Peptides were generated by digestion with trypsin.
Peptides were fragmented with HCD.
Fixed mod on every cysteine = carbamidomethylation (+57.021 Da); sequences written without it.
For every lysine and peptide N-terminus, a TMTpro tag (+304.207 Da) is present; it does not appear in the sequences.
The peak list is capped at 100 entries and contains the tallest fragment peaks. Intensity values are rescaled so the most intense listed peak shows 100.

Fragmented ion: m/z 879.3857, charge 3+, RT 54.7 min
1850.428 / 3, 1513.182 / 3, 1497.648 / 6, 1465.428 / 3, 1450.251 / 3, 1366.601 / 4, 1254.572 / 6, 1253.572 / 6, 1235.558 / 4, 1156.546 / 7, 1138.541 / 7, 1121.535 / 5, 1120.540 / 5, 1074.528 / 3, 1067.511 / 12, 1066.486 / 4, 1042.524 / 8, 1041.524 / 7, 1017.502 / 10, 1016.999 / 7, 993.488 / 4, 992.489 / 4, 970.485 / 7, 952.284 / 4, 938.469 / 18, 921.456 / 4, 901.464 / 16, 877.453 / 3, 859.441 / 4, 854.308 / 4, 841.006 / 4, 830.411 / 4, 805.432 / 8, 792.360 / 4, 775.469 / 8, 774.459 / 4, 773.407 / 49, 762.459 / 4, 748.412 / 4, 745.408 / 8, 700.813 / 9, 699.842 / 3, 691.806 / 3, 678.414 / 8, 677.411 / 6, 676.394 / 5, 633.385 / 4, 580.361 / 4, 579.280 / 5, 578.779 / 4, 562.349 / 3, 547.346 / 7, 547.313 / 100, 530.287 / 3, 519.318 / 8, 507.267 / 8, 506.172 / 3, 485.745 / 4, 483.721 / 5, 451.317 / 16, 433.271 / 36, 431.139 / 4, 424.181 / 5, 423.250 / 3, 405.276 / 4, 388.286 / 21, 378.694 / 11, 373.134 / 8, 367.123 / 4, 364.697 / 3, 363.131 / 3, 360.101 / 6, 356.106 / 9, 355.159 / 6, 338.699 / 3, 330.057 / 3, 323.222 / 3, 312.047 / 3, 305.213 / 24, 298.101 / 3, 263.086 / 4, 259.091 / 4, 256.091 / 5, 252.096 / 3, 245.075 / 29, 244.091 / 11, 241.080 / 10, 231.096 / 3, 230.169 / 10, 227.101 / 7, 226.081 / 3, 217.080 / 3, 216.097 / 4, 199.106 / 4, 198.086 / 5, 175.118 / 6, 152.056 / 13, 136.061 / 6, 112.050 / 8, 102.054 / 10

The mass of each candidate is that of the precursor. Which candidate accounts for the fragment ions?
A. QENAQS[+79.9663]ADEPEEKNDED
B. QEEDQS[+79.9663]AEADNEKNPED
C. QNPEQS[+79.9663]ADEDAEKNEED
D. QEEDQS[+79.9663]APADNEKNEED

(C)

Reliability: 99%
Peak identities:
102.054 immonium E
199.106 internal PE-CO
216.097 internal NE-CO
226.081 internal NE-H2O
227.101 internal PE
231.096 internal EE-CO
241.080 internal EE-H2O
244.091 internal NE
245.075 y2-H2O
259.091 internal EE
263.086 y2
305.213 intact tag
355.159 internal PEQ
360.101 internal DED
373.134 internal NEE
405.276 a1
431.139 internal ADED
433.271 b1
506.172 y4
519.318 a2
530.287 b2-NH3
547.313 b2
547.346 internal KN
562.349 internal EK
633.385 internal AEK
676.394 internal EKN
691.806 y9++
745.408 a4
748.412 internal DAEK
773.407 b4
805.432 internal EKNE
901.464 b5
938.469 y5
970.485 b6-H3PO4
1016.999 b13-H3PO4++
1017.502 b13-H3PO4++ isotope
1041.524 b7-H3PO4
1042.524 b7-H3PO4 isotope
1067.511 y6
1120.540 y7-H2O
1121.535 y7-H2O isotope
1138.541 y7
1156.546 b8-H3PO4
1235.558 y8-H2O
1253.572 y8
1254.572 y8 isotope
1497.648 y10